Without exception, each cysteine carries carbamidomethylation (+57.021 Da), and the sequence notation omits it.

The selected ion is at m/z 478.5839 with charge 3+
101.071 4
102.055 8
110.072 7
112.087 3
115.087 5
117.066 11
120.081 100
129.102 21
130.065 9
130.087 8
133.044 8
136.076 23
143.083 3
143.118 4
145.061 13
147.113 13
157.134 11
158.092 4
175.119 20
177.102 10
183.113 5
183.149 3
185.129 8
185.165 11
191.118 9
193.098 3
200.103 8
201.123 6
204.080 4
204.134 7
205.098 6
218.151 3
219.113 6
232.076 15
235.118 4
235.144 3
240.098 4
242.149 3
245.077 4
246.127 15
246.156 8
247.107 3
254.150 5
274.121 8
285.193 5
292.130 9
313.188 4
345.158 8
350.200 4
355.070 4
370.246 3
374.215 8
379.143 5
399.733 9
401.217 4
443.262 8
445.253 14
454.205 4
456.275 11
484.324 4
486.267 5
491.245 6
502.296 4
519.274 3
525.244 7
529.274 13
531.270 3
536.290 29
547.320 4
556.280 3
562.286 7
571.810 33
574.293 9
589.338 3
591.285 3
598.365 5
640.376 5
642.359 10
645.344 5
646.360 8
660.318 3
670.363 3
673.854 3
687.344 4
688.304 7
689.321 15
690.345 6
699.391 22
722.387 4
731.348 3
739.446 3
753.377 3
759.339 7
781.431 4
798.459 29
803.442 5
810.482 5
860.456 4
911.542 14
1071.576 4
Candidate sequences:
1) SGFACLVGRPNAGK, very high
PTMs: only the fixed ones; Molecular formula: C61H100N20O18S; Monoisotopic mass: 1432.7245 Da; Mass error: +3.7 ppm; Share of listed intensity explained: 51%; Bonds covered: 10 of 13; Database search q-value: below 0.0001; From protein: GTPase Era (era, Q0RP71); Taxon: Frankia alni; Residues whose order the peaks leave open: G8-R9, P10-A12
Assigned peaks:
y_1: 147.113
y_2: 204.134
y_5: 486.267
y_7: 699.391
y_7^2: 350.200
y_8: 798.459
y_8^2: 399.733
y_9: 911.542
y_9^2: 456.275
y_10: 1071.576
y_10^2: 536.290
y_11^2: 571.810
y_12^2: 645.344
y_13^2: 673.854
b_2: 145.061
b_3: 292.130
y_1-H2O: 129.102
y_1-NH3: 130.087
y_8-NH3: 781.431
b_3-H2O: 274.121
b_4-H2O: 345.158
a_2: 117.066
GF-CO internal: 177.102
FA-CO internal: 191.118
AC-CO internal: 204.080
GF internal: 205.098
FA internal: 219.113
AC internal: 232.076
FAC internal: 379.143
R-NH3 immonium: 112.087
F immonium: 120.081
C(cam) immonium: 133.044
Likely interfering peptide: KLQFEVDEAQAR/3 at m/z 478.58, with y_1 175.119, y_2 246.156, b_3 370.246, y_3 374.215, y_4 445.253, y_5 574.293, b_5 646.360, y_6 689.321, b_7 860.456

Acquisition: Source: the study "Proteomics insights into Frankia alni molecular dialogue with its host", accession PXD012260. Sample source (organism): Frankia alni ACN14a. Sample details: strain: ACN14a. Proteins were digested with trypsin. Analysis was carried out on Q Exactive.